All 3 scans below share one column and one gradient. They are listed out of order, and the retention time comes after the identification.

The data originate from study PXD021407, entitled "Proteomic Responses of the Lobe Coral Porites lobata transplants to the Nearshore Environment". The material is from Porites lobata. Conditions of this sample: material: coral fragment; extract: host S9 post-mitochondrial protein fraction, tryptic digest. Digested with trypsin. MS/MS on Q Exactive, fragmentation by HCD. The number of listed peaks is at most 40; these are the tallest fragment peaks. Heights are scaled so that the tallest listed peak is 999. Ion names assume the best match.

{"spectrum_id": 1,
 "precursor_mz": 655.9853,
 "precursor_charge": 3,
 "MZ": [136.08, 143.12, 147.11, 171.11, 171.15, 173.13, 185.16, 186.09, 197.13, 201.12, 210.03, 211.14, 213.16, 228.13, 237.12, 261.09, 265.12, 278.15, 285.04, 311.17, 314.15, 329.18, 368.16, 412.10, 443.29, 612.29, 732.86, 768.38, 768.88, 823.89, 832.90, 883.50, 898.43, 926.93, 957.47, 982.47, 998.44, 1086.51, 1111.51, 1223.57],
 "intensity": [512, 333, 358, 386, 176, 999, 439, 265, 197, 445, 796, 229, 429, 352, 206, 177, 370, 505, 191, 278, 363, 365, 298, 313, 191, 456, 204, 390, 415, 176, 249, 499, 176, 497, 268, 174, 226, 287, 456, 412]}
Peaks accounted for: 136.08 Y immonium, 278.15 y2, 926.93 y17^2+, 612.29 y10^2+, 768.88 y14^2+ isotope, 1223.57 y10, 768.38 y14^2+, 171.11 b2, 147.11 y1, 143.12 a2, 368.16 internal HET, 1086.51 y9, 957.47 y8, 832.90 y15^2+, 732.86 y13^2+, 898.43 y16^2+, 823.89 y15-H2O^2+
Candidates, best first:
1. LGMEAAGIHETTYNSIMK (0.99)
Elution time: 56.4 minutes

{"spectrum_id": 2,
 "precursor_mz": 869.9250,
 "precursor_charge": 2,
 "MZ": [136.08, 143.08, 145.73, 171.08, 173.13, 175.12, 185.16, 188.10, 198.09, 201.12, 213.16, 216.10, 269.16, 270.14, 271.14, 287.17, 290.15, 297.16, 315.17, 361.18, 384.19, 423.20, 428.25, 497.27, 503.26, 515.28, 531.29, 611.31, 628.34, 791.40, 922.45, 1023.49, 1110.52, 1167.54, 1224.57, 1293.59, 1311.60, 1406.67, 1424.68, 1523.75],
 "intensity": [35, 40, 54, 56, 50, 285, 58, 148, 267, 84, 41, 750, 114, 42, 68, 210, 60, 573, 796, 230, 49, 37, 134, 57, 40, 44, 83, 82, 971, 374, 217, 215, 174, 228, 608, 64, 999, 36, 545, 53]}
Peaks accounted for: 1311.60 y13, 628.34 y6, 315.17 b3, 216.10 b2, 1224.57 y12, 297.16 b3-H2O, 1424.68 y14, 791.40 y7, 175.12 y1, 198.09 b2-H2O, 361.18 y3, 1167.54 y11, 922.45 y8, 1023.49 y9, 287.17 a3, 1110.52 y10, 188.10 a2, 428.25 b4, 201.12 internal TV, 531.29 y5, 611.31 b7-H2O, 1293.59 y13-H2O, 290.15 y2, 185.16 internal VL-CO, 497.27 b5-H2O, 1523.75 y15, 173.13 internal TV-CO, 515.28 b5, 213.16 internal VL, 1406.67 y14-H2O, 136.08 Y immonium
Candidates, best first:
1. NTVLSGGSTMYPGIADR (0.99)
Elution time: 54.5 minutes

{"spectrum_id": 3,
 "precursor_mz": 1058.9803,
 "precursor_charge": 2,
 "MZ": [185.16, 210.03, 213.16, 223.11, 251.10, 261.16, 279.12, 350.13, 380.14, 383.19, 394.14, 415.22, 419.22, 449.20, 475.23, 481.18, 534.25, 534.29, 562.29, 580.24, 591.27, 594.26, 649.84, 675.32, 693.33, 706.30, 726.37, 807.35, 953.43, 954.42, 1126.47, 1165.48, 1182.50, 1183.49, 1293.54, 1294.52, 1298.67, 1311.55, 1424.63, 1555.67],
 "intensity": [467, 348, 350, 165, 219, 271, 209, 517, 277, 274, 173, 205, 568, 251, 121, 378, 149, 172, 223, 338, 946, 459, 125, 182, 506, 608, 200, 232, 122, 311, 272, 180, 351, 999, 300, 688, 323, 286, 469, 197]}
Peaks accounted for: 1183.49 y13, 591.27 y7, 1294.52 y14-NH3, 706.30 y8, 419.22 y5, 350.13 internal SDF, 693.33 b6, 1424.63 y15, 185.16 a2, 481.18 internal SDFM, 213.16 b2, 954.42 y10, 1293.54 y14-H2O, 1311.55 y14, 1126.47 y12, 261.16 y3, 807.35 y9, 562.29 b5, 279.12 internal FM, 415.22 b4, 1555.67 y16, 675.32 b6-H2O, 1165.48 y13-H2O, 394.14 internal DFM, 534.29 a5, 534.25 y6
Candidates, best first:
1. VISDFMIQGGDFTN[+0.9840]GDGTGGK (0.99)
Elution time: 66.7 minutes